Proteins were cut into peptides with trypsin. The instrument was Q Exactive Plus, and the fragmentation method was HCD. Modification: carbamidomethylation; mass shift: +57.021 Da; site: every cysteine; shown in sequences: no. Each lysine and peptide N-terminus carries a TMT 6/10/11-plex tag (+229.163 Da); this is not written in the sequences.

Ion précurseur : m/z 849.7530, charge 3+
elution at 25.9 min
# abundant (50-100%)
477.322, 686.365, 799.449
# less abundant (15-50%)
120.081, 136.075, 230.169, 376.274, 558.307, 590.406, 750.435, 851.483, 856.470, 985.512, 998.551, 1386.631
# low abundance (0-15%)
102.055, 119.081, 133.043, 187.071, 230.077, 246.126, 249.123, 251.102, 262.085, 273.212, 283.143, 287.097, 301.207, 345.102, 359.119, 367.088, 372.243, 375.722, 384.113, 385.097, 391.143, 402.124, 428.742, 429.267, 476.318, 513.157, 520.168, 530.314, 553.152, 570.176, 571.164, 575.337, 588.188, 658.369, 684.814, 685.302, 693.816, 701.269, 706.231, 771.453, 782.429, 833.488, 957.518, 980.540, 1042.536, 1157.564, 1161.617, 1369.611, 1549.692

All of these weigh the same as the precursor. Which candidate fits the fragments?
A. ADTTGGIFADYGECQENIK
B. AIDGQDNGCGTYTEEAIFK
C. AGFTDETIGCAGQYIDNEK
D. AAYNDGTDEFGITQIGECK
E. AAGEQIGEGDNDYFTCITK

E
Matches among the b and y ions: 2 for A, 2 for B, 2 for C, 3 for D and 20 for E.

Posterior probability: 99%
What each peak is: 376.274 -> y1, 477.322 -> y2, 590.406 -> y3, 750.435 -> y4, 375.722 -> y4++, 851.483 -> y5, 998.551 -> y6, 1161.617 -> y7, 301.207 -> b1, 372.243 -> b2, 429.267 -> b3, 558.307 -> b4, 686.365 -> b5, 799.449 -> b6, 856.470 -> b7, 985.512 -> b8, 1042.536 -> b9, 1157.564 -> b10, 1386.631 -> b12, 1549.692 -> b13, 980.540 -> y6-H2O, 782.429 -> b6-NH3, 1369.611 -> b12-NH3, 273.212 -> a1, 530.314 -> a4, 658.369 -> a5, 771.453 -> a6, 957.518 -> a8, 187.071 -> internal-GE, 230.077 -> internal-DN, 249.123 -> internal-FT, 262.085 -> internal-TC, 287.097 -> internal-GDN, 345.102 -> internal-DND, 359.119 -> internal-GEGD, 402.124 -> internal-GDND, 102.055 -> E immonium, 120.081 -> F immonium, 133.043 -> C(cam) immonium, 136.075 -> Y immonium, 230.169 -> cleaved tag